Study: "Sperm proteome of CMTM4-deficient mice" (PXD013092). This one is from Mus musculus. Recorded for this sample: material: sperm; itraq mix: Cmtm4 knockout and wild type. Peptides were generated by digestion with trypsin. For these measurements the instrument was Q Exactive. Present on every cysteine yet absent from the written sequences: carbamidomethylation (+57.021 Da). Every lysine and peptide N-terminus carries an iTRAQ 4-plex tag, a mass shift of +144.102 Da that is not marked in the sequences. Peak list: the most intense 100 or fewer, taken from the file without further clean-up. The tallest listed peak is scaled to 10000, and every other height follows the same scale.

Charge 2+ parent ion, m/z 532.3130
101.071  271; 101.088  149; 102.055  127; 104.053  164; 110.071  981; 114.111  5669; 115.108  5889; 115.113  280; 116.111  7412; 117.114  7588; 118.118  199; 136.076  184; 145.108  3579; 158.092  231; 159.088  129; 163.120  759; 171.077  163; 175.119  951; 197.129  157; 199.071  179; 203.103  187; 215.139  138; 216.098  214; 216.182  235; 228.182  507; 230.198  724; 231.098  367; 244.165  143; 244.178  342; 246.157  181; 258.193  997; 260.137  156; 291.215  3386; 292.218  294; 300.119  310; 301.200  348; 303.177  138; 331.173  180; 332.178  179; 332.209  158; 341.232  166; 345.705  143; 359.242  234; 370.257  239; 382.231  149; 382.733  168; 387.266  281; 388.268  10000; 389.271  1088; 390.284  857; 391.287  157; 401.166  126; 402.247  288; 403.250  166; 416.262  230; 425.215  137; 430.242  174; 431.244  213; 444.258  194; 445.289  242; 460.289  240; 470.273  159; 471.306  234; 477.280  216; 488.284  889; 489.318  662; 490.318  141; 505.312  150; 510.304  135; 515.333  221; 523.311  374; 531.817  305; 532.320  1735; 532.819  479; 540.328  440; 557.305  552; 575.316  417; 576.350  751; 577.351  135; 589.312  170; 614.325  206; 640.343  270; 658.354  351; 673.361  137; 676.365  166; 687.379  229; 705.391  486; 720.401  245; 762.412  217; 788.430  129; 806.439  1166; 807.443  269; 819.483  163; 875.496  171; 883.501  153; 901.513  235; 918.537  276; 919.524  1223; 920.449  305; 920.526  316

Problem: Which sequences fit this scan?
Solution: LTESTPK (firm, 99%)

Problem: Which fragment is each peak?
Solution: 291.215: y1 | 388.268: y2 | 489.318: y3 | 576.350: y4 | 705.391: y5 | 806.439: y6 | 258.193: b1 | 359.242: b2 | 488.284: b3 | 575.316: b4 | 676.365: b5 | 370.257: y2-H2O | 471.306: y3-H2O | 687.379: y5-H2O | 788.430: y6-H2O | 341.232: b2-H2O | 470.273: b3-H2O | 557.305: b4-H2O | 658.354: b5-H2O | 230.198: a1 | 460.289: a3 | 523.311: precursor-H2O++ | 532.320: precursor++ | 203.103: internal TE-CO | 231.098: internal TE | 102.055: Imm-E | 145.108: intact tag | 114.111: reporter | 115.108: reporter | 115.113: reporter | 116.111: reporter | 117.114: reporter | 118.118: reporter M+1 | 292.218: y1 M+1 | 389.271: y2 M+1 | 490.318: y3 M+1 | 532.819: precursor++ M+1 | 577.351: y4 M+1 | 807.443: y6 M+1